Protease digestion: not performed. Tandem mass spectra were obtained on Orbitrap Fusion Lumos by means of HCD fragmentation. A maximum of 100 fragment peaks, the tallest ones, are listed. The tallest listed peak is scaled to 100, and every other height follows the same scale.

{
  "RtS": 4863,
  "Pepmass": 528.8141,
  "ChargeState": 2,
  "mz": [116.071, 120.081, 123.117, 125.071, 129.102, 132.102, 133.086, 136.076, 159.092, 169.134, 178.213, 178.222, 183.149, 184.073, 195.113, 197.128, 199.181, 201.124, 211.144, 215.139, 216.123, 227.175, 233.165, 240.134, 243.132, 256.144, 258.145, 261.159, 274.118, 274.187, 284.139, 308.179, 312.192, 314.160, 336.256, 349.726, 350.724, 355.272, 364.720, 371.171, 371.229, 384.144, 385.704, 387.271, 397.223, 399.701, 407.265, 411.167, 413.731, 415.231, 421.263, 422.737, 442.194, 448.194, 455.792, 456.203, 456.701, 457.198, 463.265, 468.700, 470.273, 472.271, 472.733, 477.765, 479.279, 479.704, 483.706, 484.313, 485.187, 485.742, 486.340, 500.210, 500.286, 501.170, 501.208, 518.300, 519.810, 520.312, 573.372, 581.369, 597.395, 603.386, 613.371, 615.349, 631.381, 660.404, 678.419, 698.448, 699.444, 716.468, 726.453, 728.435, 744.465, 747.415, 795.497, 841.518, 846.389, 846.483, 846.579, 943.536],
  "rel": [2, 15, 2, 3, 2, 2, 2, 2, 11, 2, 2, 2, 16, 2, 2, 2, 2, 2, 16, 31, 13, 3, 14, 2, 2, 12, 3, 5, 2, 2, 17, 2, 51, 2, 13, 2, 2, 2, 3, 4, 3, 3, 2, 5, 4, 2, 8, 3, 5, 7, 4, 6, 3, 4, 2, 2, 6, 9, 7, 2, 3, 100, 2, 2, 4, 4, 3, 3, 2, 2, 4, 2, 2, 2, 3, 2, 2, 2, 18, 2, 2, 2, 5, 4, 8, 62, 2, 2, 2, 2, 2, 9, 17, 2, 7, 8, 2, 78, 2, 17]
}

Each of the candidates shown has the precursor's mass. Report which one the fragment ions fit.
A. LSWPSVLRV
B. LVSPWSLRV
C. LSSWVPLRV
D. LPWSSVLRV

Candidate D. Compare the matched b and y ions: 8 for A, 6 for B, 6 for C and 11 for D.

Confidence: confident
Explained peaks: 274.187 (y2+ +RV) | 387.271 (y3+ +L) | 486.340 (y4+ +V) | 573.372 (y5+ +S) | 660.404 (y6+ +S) | 846.483 (y7+ +W) | 943.536 (y8+ +P) | 472.271 (y8++) | 211.144 (b2+ +LP) | 397.223 (b3+ +W) | 470.273 (b8++) | 415.231 (y7-NH3++) | 463.265 (y8-H2O++) | 183.149 (a2+) | 519.810 (parent-H2O++) | 256.144 (PW-CO internal) | 274.118 (WS internal) | 284.139 (PW internal) | 371.171 (PWS internal) | 159.092 (imm(W)) | 520.312 (parent-H2O++ isotope)
Further peaks fit a co-eluting peptide: FLEKLLPPV, 2+, precursor 528.33. Ions: 215.139 (y2+) | 261.159 (b2+) | 312.192 (y3+) | 518.300 (b4+) | 631.381 (b5+) | 744.465 (b6+) | 795.497 (y7+) | 841.518 (b7+)